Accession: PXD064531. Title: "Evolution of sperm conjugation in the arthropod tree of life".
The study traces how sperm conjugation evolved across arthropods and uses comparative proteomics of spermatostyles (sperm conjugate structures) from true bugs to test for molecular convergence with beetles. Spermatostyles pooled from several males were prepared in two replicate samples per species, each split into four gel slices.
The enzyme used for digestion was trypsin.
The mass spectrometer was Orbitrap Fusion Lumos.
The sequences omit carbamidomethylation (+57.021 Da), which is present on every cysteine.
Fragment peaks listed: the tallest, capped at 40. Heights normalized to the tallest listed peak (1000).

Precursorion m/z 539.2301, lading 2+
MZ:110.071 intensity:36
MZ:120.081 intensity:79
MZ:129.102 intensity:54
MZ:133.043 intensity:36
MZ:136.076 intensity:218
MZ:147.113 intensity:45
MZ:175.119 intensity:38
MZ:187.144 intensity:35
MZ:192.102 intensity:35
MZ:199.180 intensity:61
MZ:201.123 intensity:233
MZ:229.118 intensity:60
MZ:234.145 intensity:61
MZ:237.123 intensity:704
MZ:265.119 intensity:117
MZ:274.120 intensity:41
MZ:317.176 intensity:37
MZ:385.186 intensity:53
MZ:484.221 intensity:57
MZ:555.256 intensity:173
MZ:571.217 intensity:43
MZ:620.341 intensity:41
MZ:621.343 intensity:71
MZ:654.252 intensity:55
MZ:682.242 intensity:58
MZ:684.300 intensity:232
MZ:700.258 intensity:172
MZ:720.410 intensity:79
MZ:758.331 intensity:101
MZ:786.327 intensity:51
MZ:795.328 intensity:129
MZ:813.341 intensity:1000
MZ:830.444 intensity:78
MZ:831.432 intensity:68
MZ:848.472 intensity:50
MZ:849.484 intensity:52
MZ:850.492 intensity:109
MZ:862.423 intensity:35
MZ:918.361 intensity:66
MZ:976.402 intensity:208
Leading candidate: no reliable match
Neutral mass: 1076.446 Da